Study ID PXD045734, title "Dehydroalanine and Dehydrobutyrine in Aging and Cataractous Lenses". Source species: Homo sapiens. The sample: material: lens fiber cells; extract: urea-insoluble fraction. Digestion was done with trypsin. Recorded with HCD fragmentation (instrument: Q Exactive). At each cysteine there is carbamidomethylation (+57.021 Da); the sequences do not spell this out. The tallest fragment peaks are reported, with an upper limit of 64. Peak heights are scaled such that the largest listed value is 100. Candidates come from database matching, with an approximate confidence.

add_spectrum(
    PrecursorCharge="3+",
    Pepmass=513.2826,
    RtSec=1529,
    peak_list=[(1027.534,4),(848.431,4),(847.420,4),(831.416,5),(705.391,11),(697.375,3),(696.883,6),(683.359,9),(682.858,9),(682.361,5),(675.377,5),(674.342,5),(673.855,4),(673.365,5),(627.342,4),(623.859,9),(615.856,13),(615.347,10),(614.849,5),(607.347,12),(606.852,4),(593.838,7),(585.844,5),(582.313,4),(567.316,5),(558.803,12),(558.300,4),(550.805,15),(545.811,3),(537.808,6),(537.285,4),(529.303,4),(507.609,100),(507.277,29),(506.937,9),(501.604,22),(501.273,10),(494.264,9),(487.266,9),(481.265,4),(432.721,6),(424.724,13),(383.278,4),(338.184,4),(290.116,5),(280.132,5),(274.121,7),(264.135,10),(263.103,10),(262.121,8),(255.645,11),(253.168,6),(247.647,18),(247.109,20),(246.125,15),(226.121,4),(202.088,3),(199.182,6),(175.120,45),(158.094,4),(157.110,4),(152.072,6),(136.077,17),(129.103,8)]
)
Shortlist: not identified
Measured neutral mass: 1536.826 Da